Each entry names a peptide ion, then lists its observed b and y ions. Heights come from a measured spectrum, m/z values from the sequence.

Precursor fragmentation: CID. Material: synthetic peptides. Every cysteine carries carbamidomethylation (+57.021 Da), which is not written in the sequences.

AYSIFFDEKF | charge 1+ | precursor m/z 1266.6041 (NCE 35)
832.388(999) (y6)
685.319(650) (y5)
1032.504(629) (y8)
1101.525(558) (b9)
844.388(446) (b7)
945.472(436) (y7)
973.430(410) (b8)
538.251(364) (y4)
729.361(154) (b6)
582.292(149) (b5)
423.224(145) (y3)
435.224(56) (b4)
1195.567(34) (y9)

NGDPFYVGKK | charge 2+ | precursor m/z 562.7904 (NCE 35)
838.482(999) (y7)
419.745(360) (y7²⁺)
287.099(173) (b3)
505.769(107) (y9²⁺)
172.072(84) (b2)
477.258(73) (y8²⁺)
793.352(57) (b7)
332.229(48) (y3)
431.298(47) (y4)
594.361(47) (y5)
953.509(43) (y8)
694.283(31) (b6)
741.429(30) (y6)
978.468(18) (b9)
531.220(17) (b5)
1010.531(14) (y9)
850.373(6) (b8)
384.151(4) (b4)
275.208(3) (y2)
371.218(1) (y6²⁺)

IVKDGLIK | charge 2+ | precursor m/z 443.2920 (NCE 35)
673.424(999) (y6)
545.329(193) (y5)
337.216(183) (y6²⁺)
386.750(181) (y7²⁺)
772.493(145) (y7)
213.160(142) (b2)
430.302(90) (y4)
739.471(88) (b7)
456.282(45) (b4)
147.113(37) (y1)
626.387(36) (b6)
260.197(18) (y2)
341.255(7) (b3)
513.303(5) (b5)
373.281(4) (y3)
370.239(4) (b7²⁺)
257.155(2) (b5²⁺)
273.168(1) (y5²⁺)

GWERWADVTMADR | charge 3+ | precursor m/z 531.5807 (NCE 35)
500.735(999) (b8²⁺)
593.271(708) (y5)
492.223(640) (y4)
361.183(453) (y3)
551.259(327) (b9²⁺)
675.317(271) (y11²⁺)
451.201(196) (b7²⁺)
297.139(175) (y5²⁺)
616.779(147) (b10²⁺)
175.119(130) (y1)
393.688(113) (b6²⁺)
652.298(109) (b11²⁺)
244.108(100) (b2)
290.146(99) (y2)
1000.464(99) (b8)
692.340(97) (y6)
807.367(92) (y7)
901.395(91) (b7)
610.796(80) (y10²⁺)
404.187(73) (y7²⁺)
786.368(65) (b6)
715.331(59) (b5)
373.151(51) (b3)
709.812(44) (b12²⁺)
246.615(43) (y4²⁺)
768.357(40) (y12²⁺)
358.169(38) (b5²⁺)
878.404(34) (y8)
1101.511(29) (b9)
265.130(11) (b4²⁺)
181.095(9) (y3²⁺)
1064.483(6) (y9)
529.252(5) (b4)
1220.584(2) (y10)

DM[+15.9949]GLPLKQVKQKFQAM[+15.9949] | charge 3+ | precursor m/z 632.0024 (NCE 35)
731.416(999) (y12²⁺)
816.469(525) (y14²⁺)
320.091(136) (b3)
768.371(96) (y6)
263.070(81) (b2)
864.977(77) (b15²⁺)
829.458(61) (b14²⁺)
433.175(50) (b4)
787.958(46) (y13²⁺)
562.300(43) (y9²⁺)
512.217(42) (y4)
896.466(41) (y7)
640.312(39) (y5)
691.895(37) (b12²⁺)
765.429(34) (b13²⁺)
682.890(31) (y11²⁺)
998.534(29) (b9)
899.466(28) (b8)
237.090(26) (y2)
995.534(24) (y8)
530.228(24) (b5)
498.271(22) (y8²⁺)
499.771(21) (b9²⁺)
771.407(18) (b7)
450.236(12) (b8²⁺)
643.312(10) (b6)
1123.593(10) (y9)
365.149(10) (y3)
1126.629(9) (b10)
386.207(7) (b7²⁺)
626.348(4) (y10²⁺)
1251.688(2) (y10)
1382.782(1) (b12)
1254.688(1) (b11)
1529.851(1) (b13)

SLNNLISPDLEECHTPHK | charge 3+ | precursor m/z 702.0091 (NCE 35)
781.867(999) (y13²⁺)
725.325(504) (y12²⁺)
952.452(224) (y16²⁺)
542.293(215) (b5)
895.431(125) (y15²⁺)
838.409(122) (y14²⁺)
681.809(69) (y11²⁺)
655.377(60) (b6)
839.462(39) (b8)
575.769(23) (y9²⁺)
429.209(20) (b4)
954.489(11) (b9)
862.401(8) (b15²⁺)
315.166(6) (b3)
482.272(6) (y4)
381.224(6) (y3)
742.409(5) (b7)
979.457(3) (b17²⁺)
310.169(3) (y5²⁺)
519.227(3) (y8²⁺)
201.123(2) (b2)
811.878(2) (b14²⁺)
908.404(2) (y7)
779.362(2) (y6)
1037.447(2) (y8)
1196.616(1) (b11)
1150.531(1) (y9)
1067.573(1) (b10)
1265.558(1) (y10)
1449.643(1) (y12)
390.185(1) (y6²⁺)
284.172(1) (y2)
1362.611(1) (y11)
241.640(1) (y4²⁺)
1325.658(1) (b12)

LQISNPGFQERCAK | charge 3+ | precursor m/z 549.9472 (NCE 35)
703.846(999) (y12²⁺)
647.304(515) (y11²⁺)
242.150(215) (b2)
767.875(71) (y13²⁺)
355.234(56) (b3)
603.788(46) (y10²⁺)
378.181(13) (y3)
498.240(10) (y8²⁺)
534.282(9) (y4)
469.729(8) (y7²⁺)
442.266(7) (b4)
751.364(5) (b13²⁺)
267.644(4) (y4²⁺)
396.195(2) (y6²⁺)
710.383(2) (b7)
663.324(2) (y5)
791.383(2) (y6)
556.309(1) (b5)
332.166(1) (y5²⁺)
1114.553(1) (b10)
938.451(1) (y7)
1092.526(1) (y9)
653.362(1) (b6)
857.452(1) (b8)
635.831(1) (b11²⁺)
995.473(1) (y8)
218.150(1) (y2)
985.510(1) (b9)
1406.685(1) (y12)

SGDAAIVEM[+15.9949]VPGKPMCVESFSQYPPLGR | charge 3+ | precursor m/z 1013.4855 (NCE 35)
1250.563(999) (b23²⁺)
539.330(695) (y5)
989.461(455) (b10)
1262.605(389) (y22²⁺)
1025.498(379) (y18²⁺)
702.393(342) (y6)
917.484(235) (y8)
884.413(198) (y15²⁺)
1169.032(182) (b22²⁺)
1271.630(179) (b13)
1151.584(149) (y10)
948.461(140) (y16²⁺)
1213.071(137) (y21²⁺)
1064.552(133) (y9)
890.392(132) (b9)
1105.002(125) (b21²⁺)
1061.486(117) (b20²⁺)
830.381(113) (b16²⁺)
830.452(113) (y7)
944.436(111) (b18²⁺)
1280.627(105) (y11)
1354.666(88) (y24²⁺)
1086.514(80) (b11)
515.246(76) (b6)
1319.147(69) (y23²⁺)
879.915(67) (b17²⁺)
614.314(66) (b7)
770.367(65) (y13²⁺)
1432.669(65) (b27²⁺)
1390.184(63) (y25²⁺)
442.277(62) (y4)
743.357(60) (b8)
835.887(60) (y14²⁺)
1347.616(53) (b25²⁺)
976.971(51) (y17²⁺)
1379.695(46) (y12)
1143.535(46) (b12)
402.162(43) (b5)
1767.819(42) (y15)
1368.683(42) (b14)
1299.090(40) (b24²⁺)
750.365(36) (b15²⁺)
690.351(26) (y12²⁺)
1758.822(25) (b17)
1499.723(25) (b15)
1447.698(24) (y26²⁺)
636.319(24) (b13²⁺)
1659.754(20) (b16)
1539.726(11) (y13)
1670.766(11) (y14)
1887.865(10) (b18)
351.700(9) (y6²⁺)
415.730(9) (y7²⁺)
576.296(9) (y10²⁺)
345.224(8) (y3)
1476.209(7) (y27²⁺)
459.246(4) (y8²⁺)
1974.897(2) (b19)

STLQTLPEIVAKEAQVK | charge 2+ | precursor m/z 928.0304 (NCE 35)
1211.699(999) (y11)
1324.783(86) (y12)
872.520(82) (y8)
773.452(73) (y7)
1425.831(69) (y13)
833.991(61) (y15²⁺)
777.448(43) (y14²⁺)
644.361(42) (b6)
713.419(39) (y13²⁺)
985.604(32) (y9)
702.414(31) (y6)
574.320(31) (y5)
1410.784(30) (b13)
854.978(28) (b16²⁺)
445.277(27) (y4)
606.353(24) (y11²⁺)
531.277(21) (b5)
1114.647(18) (y10)
805.443(17) (b15²⁺)
1609.880(15) (b15)
662.895(14) (y12²⁺)
884.514(13) (y16²⁺)
983.541(13) (b9)
1481.821(12) (b14)
1082.609(10) (b10)
430.230(10) (b4)
1553.890(9) (y14)
1153.646(7) (b11)
1708.948(7) (b16)
374.240(7) (y3)
870.457(7) (b8)
705.896(6) (b13²⁺)
1281.741(6) (b12)
741.414(5) (b7)
493.306(5) (y9²⁺)
302.171(4) (b3)
641.374(2) (b12²⁺)
1666.974(1) (y15)

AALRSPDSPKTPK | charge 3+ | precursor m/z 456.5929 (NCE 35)
329.200(999) (y6²⁺)
613.349(790) (y11²⁺)
711.378(679) (b7)
570.361(269) (y5)
611.333(234) (b12²⁺)
648.867(229) (y12²⁺)
562.807(227) (b11²⁺)
285.684(145) (y5²⁺)
798.410(138) (b8)
657.393(112) (y6)
556.807(98) (y10²⁺)
244.166(87) (y2)
448.235(80) (b9²⁺)
399.709(78) (b8²⁺)
499.299(71) (b5)
345.213(66) (y3)
473.308(56) (y4)
143.081(54) (b2)
412.267(52) (b4)
356.193(51) (b7²⁺)
147.113(47) (y1)
512.283(39) (b10²⁺)
772.420(38) (y7)
596.352(35) (b6)
298.679(19) (b6²⁺)
1023.558(18) (b10)
478.756(16) (y9²⁺)
386.714(16) (y7²⁺)
237.158(14) (y4²⁺)
173.110(14) (y3²⁺)
256.166(12) (b3)
869.473(8) (y8)
250.153(7) (b5²⁺)
956.505(5) (y9)
206.637(4) (b4²⁺)
895.463(2) (b9)
1124.606(1) (b11)

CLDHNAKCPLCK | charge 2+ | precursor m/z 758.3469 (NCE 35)
517.280(999) (y4)
564.276(858) (y9²⁺)
685.294(854) (b11²⁺)
677.311(682) (y5)
990.486(639) (y8)
711.288(585) (b6)
307.143(513) (y2)
876.443(508) (y7)
839.383(376) (b7)
805.406(347) (y6)
640.251(288) (b5)
999.414(286) (b8)
526.208(283) (b4)
1209.550(256) (b10)
678.332(249) (y11²⁺)
605.279(241) (b10²⁺)
389.149(239) (b3)
1127.545(210) (y9)
1242.572(169) (y10)
500.210(103) (b8²⁺)
1096.466(46) (b9)
420.195(28) (b7²⁺)
420.228(28) (y3)
1369.581(26) (b11)
274.122(25) (b2)
403.207(14) (y6²⁺)

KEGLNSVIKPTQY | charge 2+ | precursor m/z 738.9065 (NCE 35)
969.573(999) (b9)
841.478(851) (b8)
508.240(672) (y4)
636.335(580) (y5)
648.370(319) (b12²⁺)
728.394(252) (b7)
1049.563(193) (y9)
749.419(172) (y6)
1219.668(162) (y11)
935.520(156) (y8)
1167.673(141) (b11)
1348.711(141) (y12)
310.140(120) (y2)
848.488(117) (y7)
525.285(111) (y9²⁺)
629.325(74) (b6)
542.293(61) (b5)
428.250(59) (b4)
411.187(57) (y3)
584.340(54) (b11²⁺)
421.243(43) (b8²⁺)
258.145(42) (b2)
533.816(41) (b10²⁺)
1066.625(35) (b10)
674.859(25) (y12²⁺)
1162.647(20) (y10)
610.338(19) (y11²⁺)
315.166(15) (b3)
468.263(10) (y8²⁺)
375.213(7) (y6²⁺)
1295.732(6) (b12)
485.290(4) (b9²⁺)

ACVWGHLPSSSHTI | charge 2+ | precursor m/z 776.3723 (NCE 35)
711.303(999) (b6)
710.825(975) (b13²⁺)
824.387(952) (b7)
728.357(911) (y7)
660.838(559) (y12²⁺)
1035.522(331) (y10)
841.441(218) (y8)
1221.601(199) (y11)
978.500(182) (y9)
740.854(176) (y13²⁺)
1182.536(128) (b11)
611.304(105) (y11²⁺)
331.143(98) (b3)
517.223(91) (b4)
574.244(83) (b5)
1320.670(71) (y12)
1095.504(70) (b10)
1008.472(67) (b9)
544.273(58) (y5)
370.208(53) (y3)
631.305(42) (y6)
921.440(42) (b8)
232.075(37) (b2)
1319.595(36) (b12)
518.265(32) (y10²⁺)
548.256(30) (b10²⁺)
457.241(27) (y4)
461.224(17) (b8²⁺)
364.682(17) (y7²⁺)
233.150(13) (y2)
591.772(12) (b11²⁺)
412.697(7) (b7²⁺)
421.224(4) (y8²⁺)

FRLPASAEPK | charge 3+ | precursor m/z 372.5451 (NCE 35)
293.179(999) (b5²⁺)
531.277(936) (y5)
244.166(893) (y2)
266.142(541) (y5²⁺)
336.695(442) (b6²⁺)
585.351(328) (b5)
444.245(327) (y4)
257.660(313) (b4²⁺)
436.735(234) (b8²⁺)
417.261(213) (b3)
406.729(73) (y8²⁺)
350.187(73) (y7²⁺)
602.314(71) (y6)
222.626(53) (y4²⁺)
304.177(42) (b2)
672.383(37) (b6)
484.780(36) (y9²⁺)
485.261(36) (b9²⁺)
147.113(14) (y1)
209.134(13) (b3²⁺)
514.314(13) (b4)
373.208(9) (y3)
743.420(7) (b7)
187.108(2) (y3²⁺)
872.462(1) (b8)
699.367(1) (y7)
301.661(1) (y6²⁺)